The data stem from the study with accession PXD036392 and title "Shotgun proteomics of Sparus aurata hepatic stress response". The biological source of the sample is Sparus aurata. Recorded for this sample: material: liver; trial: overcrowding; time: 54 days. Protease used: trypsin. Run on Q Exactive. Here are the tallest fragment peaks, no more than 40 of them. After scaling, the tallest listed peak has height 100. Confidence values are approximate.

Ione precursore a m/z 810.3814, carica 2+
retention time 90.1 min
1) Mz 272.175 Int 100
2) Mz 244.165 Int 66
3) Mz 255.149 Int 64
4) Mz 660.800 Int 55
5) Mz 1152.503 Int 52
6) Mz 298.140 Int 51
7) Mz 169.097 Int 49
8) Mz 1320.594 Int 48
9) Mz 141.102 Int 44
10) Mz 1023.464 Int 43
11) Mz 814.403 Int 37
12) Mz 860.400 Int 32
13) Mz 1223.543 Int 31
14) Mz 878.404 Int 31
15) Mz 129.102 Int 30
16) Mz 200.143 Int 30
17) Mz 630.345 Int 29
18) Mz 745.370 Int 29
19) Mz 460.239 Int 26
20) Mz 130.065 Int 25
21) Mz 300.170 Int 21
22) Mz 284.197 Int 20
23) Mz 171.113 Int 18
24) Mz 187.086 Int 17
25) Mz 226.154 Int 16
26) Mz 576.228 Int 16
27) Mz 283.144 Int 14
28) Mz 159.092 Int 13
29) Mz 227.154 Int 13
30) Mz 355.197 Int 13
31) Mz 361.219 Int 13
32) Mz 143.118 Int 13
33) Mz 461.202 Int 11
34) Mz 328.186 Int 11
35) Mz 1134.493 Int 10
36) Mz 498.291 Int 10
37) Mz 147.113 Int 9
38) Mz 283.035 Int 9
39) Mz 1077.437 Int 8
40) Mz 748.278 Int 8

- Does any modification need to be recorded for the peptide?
  No modification to report.

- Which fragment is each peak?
  m/z 129.102: y_1-18
m/z 141.102: PA-28 internal
m/z 143.118: GI-28 internal
m/z 147.113: y_1
m/z 159.092: imm W
m/z 169.097: PA internal
m/z 171.113: GI internal
m/z 226.154: y_2-18
m/z 244.165: y_2
m/z 272.175: a_2
m/z 298.140: PAE internal
m/z 300.170: b_2
m/z 355.197: y_3-18
m/z 460.239: y_4
m/z 461.202: PAEY internal
m/z 576.228: PAEYD internal
m/z 630.345: y_6
m/z 660.800: y_12(2+)
m/z 745.370: y_7
m/z 860.400: y_8
m/z 1023.464: y_9
m/z 1134.493: y_10-18
m/z 1152.503: y_10
m/z 1223.543: y_11
m/z 1320.594: y_12

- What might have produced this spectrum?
  1. WLPAEYDDGISEPK: high

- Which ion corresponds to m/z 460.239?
  Peak at m/z 460.239, assigned y_4: the last 4 residues (SEPK), charge 1+.

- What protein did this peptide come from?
  Myeloid-specific peroxidase (mpx, A0A671YI18), residues 169 to 182 (other genes whose proteins hold it: 1).